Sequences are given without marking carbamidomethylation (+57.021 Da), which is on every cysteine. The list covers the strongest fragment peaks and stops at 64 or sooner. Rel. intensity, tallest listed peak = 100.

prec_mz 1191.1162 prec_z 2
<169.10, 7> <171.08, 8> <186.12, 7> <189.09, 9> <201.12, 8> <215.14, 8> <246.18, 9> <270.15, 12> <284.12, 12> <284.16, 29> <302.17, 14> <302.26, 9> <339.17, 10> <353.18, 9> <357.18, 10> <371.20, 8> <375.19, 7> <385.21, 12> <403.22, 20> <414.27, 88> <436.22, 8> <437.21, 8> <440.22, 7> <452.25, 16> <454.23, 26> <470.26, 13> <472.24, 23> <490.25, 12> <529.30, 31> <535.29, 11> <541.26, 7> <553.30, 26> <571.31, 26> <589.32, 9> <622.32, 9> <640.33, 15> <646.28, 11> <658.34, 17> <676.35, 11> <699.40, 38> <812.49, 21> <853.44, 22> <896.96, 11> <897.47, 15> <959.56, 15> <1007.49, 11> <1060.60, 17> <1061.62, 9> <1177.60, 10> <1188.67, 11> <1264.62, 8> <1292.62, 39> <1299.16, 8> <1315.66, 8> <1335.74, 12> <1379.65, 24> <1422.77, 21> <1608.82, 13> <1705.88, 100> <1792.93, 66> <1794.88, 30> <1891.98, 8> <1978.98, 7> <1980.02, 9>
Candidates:
* TSLTSVSPGESFQTFLGIDPAVK (confidence 0.99)
Modifications: none | Chemical formula: C107H169N25O36 | Calculated mass: 2380.2162 Da | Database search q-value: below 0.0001
Peak annotations:
mz,ion
246.18,y2
414.27,y4
529.30,y5
699.40,y7
812.49,y8
959.56,y9
1060.60,y10
1188.67,y11
1335.74,y12
1422.77,y13
1608.82,y15
1705.88,y16
853.44,y16^2+
1792.93,y17
896.96,y17^2+
1891.98,y18
189.09,b2
302.17,b3
403.22,b4
490.25,b5
589.32,b6
676.35,b7
171.08,b2-H2O
284.16,b3-H2O
385.21,b4-H2O
472.24,b5-H2O
571.31,b6-H2O
658.34,b7-H2O
169.10,int. PA
201.12,int. SL
215.14,int. LT
284.12,int. PGE
375.19,int. TSVS
646.28,int. PGESFQ
897.47,y17^2+ isotope

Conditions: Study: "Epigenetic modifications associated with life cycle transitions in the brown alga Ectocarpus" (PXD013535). Taxon: Ectocarpus siliculosus. The sample was digested using trypsin. Fragmentation was carried out by HCD, with Q Exactive HF-X as the instrument.